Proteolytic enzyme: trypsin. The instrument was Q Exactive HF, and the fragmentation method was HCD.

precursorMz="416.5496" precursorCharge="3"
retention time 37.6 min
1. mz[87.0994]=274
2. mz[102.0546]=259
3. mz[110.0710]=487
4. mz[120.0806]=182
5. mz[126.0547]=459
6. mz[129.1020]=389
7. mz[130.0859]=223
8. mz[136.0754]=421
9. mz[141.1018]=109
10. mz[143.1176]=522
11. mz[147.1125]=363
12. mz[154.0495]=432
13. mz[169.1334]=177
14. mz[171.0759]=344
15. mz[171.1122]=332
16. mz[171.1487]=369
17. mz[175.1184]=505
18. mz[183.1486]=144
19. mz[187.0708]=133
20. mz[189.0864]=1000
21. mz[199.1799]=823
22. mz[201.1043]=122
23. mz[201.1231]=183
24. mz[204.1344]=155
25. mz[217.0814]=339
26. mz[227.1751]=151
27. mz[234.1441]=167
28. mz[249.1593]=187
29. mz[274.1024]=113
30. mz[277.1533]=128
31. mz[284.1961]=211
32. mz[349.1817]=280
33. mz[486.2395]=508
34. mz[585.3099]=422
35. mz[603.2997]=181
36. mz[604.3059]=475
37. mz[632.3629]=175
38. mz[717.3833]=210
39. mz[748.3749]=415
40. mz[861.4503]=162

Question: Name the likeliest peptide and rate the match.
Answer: SEGLLYVHSSR
ID confidence: confident, 99%

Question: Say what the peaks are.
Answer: [(102.0546, "imm. E"), (110.0710, "imm. H"), (136.0754, "imm. Y"), (175.1184, "y1"), (189.0864, "a2"), (217.0814, "b2"), (274.1024, "b3"), (284.1961, "internal GLL"), (349.1817, "y3"), (486.2395, "y4"), (585.3099, "y5"), (748.3749, "y6"), (861.4503, "y7")]